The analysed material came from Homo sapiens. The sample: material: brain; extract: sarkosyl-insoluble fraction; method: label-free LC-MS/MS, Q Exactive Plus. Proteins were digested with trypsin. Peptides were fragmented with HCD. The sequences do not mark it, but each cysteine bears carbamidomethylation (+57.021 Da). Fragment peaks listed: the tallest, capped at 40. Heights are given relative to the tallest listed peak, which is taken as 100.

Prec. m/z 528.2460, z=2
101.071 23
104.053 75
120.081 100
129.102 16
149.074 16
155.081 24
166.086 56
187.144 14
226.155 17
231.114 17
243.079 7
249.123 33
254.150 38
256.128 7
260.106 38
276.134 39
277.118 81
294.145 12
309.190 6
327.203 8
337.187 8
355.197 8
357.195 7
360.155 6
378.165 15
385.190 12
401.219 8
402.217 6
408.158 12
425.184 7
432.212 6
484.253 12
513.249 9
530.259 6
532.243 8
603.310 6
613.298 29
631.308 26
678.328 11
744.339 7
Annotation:
* 166.086 = y1
* 294.145 = y2
* 425.184 = y3
* 678.328 = y6
* 277.118 = b2
* 378.165 = b3
* 532.243 = b5
* 631.308 = b6
* 276.134 = y2-H2O
* 408.158 = y3-NH3
* 360.155 = b3-H2O
* 613.298 = b6-H2O
* 744.339 = b7-H2O
* 249.123 = a2
* 603.310 = a6
* 155.081 = PG internal
* 231.114 = VM internal
* 254.150 = PGV internal
* 256.128 = TPG internal
* 260.106 = MQ internal
* 355.197 = TPGV internal
* 385.190 = PGVM internal
* 513.249 = PGVMQ internal
* 101.071 = immonium Q
* 104.053 = immonium M
* 120.081 = immonium F
Assignment: FETPGVMQF
ID confidence: firm
Elemental formula: C49H70N10O14S
Theoretical neutral mass: 1054.4794 Da
Intensity explained: 84%
Bonds covered: 6 of 8
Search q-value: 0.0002
Specificity: one end was not made by the enzyme